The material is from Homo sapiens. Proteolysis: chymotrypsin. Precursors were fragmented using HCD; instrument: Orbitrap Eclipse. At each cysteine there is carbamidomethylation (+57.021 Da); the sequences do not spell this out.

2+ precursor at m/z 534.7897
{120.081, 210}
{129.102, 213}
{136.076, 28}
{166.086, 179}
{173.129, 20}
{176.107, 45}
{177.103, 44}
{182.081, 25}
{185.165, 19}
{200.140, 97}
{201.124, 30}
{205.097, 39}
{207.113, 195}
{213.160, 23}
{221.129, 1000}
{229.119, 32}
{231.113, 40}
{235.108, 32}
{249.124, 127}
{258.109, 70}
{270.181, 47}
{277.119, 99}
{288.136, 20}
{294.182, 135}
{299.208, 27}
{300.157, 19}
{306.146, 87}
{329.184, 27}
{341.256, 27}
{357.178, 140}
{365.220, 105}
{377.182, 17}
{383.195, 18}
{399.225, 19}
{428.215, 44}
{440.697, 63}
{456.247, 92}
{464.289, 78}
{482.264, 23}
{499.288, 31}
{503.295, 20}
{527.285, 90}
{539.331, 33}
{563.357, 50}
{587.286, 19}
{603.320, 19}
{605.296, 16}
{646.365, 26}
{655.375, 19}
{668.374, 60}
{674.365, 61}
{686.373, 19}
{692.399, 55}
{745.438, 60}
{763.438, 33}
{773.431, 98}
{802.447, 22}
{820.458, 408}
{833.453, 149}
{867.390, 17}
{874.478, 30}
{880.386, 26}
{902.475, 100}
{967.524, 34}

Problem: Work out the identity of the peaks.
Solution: y1 at 166.086, y2 at 294.182, y3 at 365.220, y4 at 464.289, y5 at 563.357, y6 at 692.399, y7 at 763.438, y8 at 820.458, y9 at 967.524, b2 at 249.124, b3 at 306.146, b4 at 377.182, b6 at 605.296, y8-H2O at 802.447, b2-H2O at 231.113, b3-H2O at 288.136, b6-H2O at 587.286, a2 at 221.129, FG-CO internal at 177.103, AK internal at 200.140, EV-CO internal at 201.124, FG internal at 205.097, EV internal at 229.119, GAE internal at 258.109, VVA internal at 270.181, VAK internal at 299.208, AEV internal at 300.157, GAEV internal at 357.178, AEVV internal at 399.225, immonium F at 120.081

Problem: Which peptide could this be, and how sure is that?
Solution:
- TFGAEVVAKF 0.99

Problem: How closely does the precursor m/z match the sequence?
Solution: The mass error is -0.3 ppm, as the calculated m/z is 534.7898.

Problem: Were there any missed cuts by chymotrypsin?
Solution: The sequence shows 1: after F2.

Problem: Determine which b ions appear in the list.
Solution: b2, b3, b4 and b6.

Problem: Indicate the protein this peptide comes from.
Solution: Serine/threonine-protein phosphatase PP1-alpha catalytic subunit (PPP1CA, P62136), residues 226 to 235; number of other genes with the same peptide: 1.